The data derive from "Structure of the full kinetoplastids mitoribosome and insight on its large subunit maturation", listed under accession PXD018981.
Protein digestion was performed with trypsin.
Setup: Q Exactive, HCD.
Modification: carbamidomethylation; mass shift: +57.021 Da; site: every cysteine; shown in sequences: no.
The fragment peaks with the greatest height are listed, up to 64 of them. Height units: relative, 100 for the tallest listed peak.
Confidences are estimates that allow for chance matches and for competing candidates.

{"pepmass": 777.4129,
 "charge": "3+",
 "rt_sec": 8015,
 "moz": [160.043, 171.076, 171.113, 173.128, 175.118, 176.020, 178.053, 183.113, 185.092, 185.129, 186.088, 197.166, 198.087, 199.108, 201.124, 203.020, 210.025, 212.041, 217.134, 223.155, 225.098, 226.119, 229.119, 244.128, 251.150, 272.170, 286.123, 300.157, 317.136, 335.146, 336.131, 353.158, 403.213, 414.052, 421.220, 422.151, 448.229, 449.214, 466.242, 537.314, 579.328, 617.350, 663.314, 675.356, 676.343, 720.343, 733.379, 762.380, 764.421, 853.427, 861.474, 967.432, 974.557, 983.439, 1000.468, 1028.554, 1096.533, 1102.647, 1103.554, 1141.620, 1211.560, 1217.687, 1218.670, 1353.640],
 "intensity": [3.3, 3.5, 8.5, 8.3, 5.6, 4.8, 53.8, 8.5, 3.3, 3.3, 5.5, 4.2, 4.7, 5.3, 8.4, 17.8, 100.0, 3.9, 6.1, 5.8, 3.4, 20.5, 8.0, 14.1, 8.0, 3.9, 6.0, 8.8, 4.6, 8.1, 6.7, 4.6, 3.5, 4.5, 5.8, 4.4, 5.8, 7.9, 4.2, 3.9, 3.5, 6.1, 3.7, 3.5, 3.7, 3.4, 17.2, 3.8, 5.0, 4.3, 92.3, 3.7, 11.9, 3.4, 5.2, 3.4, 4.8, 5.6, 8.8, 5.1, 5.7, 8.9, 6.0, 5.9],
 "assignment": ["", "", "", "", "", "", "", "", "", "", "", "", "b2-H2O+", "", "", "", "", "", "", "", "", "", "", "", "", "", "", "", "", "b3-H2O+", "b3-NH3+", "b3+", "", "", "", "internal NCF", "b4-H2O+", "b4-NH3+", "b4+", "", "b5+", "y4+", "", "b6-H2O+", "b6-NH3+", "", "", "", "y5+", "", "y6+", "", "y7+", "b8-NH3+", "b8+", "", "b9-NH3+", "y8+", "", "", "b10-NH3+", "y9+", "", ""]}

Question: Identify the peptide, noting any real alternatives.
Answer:
* QSHLLNCFIDKLPFWQRK	very strong, 99%

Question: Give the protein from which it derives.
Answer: Small ribosomal subunit protein mS29 (LtaPh_1200400, A0A640KGW8, Leishmania tarentolae), residues 116 to 133.

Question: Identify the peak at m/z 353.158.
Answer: The ion at m/z 353.158 is b3+, corresponding to the first 3 residues (QSH), charge 1+.

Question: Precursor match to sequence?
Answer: The calculated value is m/z 777.4124, and the resulting error is +0.6 ppm.